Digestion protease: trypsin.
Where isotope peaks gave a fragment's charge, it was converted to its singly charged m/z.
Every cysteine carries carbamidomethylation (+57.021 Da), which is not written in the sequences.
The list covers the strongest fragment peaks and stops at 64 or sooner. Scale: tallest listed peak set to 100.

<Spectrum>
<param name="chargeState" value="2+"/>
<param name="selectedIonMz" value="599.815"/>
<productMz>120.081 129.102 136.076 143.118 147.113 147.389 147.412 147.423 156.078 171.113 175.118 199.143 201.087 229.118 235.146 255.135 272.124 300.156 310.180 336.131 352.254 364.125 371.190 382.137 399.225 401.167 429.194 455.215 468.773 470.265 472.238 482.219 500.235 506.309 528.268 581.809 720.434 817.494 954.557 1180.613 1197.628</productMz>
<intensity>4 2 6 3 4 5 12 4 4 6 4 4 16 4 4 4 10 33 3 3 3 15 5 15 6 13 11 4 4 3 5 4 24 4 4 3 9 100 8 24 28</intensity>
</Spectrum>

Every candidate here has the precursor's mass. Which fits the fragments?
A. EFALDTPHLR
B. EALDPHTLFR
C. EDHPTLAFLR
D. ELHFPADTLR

The answer is C. The counts of b and y ions that match are 1 for A, 3 for B, 6 for C and 1 for D.

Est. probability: 99%
Peak identities: {"817.49": "y7", "364.13": "b3-H2O", "382.14": "b3", "720.43": "y6", "954.56": "y8", "468.77": "y8-H2O^2", "175.12": "y1", "506.31": "y4", "120.08": "imm F"}